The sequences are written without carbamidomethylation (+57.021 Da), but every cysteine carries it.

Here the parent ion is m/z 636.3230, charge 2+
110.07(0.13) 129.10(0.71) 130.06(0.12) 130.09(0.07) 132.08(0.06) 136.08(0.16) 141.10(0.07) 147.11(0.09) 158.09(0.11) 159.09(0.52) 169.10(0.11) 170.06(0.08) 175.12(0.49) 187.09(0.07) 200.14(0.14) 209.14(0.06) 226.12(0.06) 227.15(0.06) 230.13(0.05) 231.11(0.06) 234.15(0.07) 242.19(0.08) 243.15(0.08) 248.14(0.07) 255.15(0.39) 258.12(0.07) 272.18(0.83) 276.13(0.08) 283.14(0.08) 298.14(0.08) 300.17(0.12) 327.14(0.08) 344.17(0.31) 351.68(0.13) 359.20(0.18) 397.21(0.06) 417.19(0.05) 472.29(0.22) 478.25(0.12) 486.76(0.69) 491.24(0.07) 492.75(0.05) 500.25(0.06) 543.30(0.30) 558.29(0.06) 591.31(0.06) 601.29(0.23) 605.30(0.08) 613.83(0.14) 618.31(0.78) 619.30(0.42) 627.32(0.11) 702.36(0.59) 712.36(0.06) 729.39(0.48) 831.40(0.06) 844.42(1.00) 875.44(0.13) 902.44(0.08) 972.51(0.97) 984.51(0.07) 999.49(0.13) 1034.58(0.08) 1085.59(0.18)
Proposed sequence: unidentified
Precursor neutral mass: 1270.631 Da

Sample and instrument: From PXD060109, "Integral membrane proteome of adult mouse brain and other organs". The sample is from Mus musculus. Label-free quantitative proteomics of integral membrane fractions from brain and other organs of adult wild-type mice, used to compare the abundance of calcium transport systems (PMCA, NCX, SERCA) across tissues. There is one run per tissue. Recorded for this sample: genotype: wild type; material: heart; extract: integral membrane fraction (carbonate-extracted); time: adult. The sample was digested using trypsin.